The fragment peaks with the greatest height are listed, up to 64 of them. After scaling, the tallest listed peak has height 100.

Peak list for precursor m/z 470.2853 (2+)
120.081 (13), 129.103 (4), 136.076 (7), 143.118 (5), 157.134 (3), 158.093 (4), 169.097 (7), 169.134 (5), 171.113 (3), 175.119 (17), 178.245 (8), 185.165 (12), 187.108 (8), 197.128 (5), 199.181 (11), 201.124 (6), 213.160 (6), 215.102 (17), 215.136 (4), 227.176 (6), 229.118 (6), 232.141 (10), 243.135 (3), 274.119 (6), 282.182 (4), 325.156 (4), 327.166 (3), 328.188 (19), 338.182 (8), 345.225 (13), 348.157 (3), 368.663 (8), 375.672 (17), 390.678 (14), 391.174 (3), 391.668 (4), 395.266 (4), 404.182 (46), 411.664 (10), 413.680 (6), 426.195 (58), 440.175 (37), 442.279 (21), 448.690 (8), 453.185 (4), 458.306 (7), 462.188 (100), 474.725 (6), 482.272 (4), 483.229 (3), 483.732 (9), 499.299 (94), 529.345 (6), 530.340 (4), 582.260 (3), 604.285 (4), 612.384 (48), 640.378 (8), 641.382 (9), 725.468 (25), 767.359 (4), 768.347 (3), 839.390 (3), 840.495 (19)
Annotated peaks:
175.12	y1 +R
232.14	y2 +G
345.23	y3 +L
442.28	y4 +P
499.30	y5 +G
612.38	y6 +L
725.47	y7 +L
840.50	y8 +D
215.10	b2 +VD
328.19	b3 +L
158.09	y1-NH3
482.27	y5-NH3
187.11	a2
Ranking:
  VDLLGPLGR (0.99)
Elemental formula: C42H74N12O12; Monoisotopic mass: 938.5549 Da; Intensity explained: 36%; Bonds covered: 8 of 8; Observed mass: 938.556 Da; Order not shown by the fragments: none

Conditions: Sample: Moorella thermoacetica ATCC 39073. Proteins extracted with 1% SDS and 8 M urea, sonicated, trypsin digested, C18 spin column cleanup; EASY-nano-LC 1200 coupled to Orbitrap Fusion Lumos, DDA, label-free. The digest was prepared with trypsin. The peptide ions were fragmented by HCD; the mass spectrometer was Orbitrap Fusion Lumos.